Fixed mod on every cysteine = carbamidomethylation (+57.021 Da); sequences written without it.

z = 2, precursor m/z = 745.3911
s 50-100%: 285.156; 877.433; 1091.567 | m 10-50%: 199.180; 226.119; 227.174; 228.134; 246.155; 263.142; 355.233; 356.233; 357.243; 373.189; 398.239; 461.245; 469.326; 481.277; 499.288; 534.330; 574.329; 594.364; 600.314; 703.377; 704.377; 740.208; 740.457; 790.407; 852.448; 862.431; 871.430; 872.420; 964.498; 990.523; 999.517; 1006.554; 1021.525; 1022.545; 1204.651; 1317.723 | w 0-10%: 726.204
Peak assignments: [(199.180, "internal LL-28"), (227.174, "internal LL"), (246.155, "y2"), (285.156, "b2"), (398.239, "b3"), (461.245, "y4"), (481.277, "b4-18"), (499.288, "b4"), (574.329, "y5"), (594.364, "b5-18"), (703.377, "y6"), (704.377, "y6 isotope"), (790.407, "y7"), (877.433, "y8"), (990.523, "y9"), (1091.567, "y10"), (1204.651, "y11"), (1317.723, "y12")]
Sequence: (+43.01)-QLLTLSSELSQAR as its M+1 isotope
Match confidence: 0.90
Next best: none
Calculated mass: 1487.7944 Da | Explained intensity: 59% | Cleavages seen: 10 of 12 | Source protein: Ezrin (EZR, P15311) | Observed mass: 1488.768 Da (M+1 peak)

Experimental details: Organism of origin: Homo sapiens. Conditions of this sample: material: cell lysate tryptic digest; method: 1D RP UHPLC-MS/MS, 600 min gradient. Digestion of the proteins employed trypsin. The technique used to fragment the peptides was HCD.